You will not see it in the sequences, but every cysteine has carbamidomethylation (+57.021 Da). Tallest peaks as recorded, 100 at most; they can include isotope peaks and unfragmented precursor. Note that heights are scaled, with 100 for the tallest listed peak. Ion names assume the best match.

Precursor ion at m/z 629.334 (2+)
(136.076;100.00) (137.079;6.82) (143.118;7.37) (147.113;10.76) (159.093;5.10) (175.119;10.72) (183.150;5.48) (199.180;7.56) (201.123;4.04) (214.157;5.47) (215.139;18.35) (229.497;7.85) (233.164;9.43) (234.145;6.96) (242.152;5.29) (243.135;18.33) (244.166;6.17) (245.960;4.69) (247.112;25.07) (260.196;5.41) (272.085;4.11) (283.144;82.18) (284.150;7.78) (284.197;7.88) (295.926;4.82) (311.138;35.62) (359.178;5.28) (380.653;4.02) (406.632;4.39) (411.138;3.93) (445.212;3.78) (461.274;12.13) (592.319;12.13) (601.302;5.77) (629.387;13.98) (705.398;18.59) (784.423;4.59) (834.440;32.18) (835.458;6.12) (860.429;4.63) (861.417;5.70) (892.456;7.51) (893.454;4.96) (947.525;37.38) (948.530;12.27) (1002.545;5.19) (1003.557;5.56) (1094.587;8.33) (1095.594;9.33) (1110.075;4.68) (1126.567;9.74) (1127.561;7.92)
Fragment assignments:
147.113  y(1) +K
234.145  y(2) +S
461.274  y(4) +NL
592.319  y(5) +M
705.398  y(6) +L
834.440  y(7) +E
947.525  y(8) +I
1094.587  y(9) +F
311.138  b(2) +YF
283.144  a(2)
201.123  int. LS
215.139  int. IE-CO
243.135  int. IE
359.178  int. LMN
136.076  imm. Y
137.079  imm. Y+i
284.150  a(2)+i
948.530  y(8)+i
1095.594  y(9)+i
Top candidate: YFIELMNLSK (prob. 0.99)
Mods: none; Chemical formula: C59H92N12O16S; Share of listed intensity explained: 66%; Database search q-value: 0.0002; Measured neutral mass: 1256.653 Da; Stretches of unproven order: N7-L8

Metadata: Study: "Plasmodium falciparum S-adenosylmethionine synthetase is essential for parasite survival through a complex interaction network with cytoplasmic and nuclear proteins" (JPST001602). For digestion, trypsin was used. Acquired with HCD fragmentation.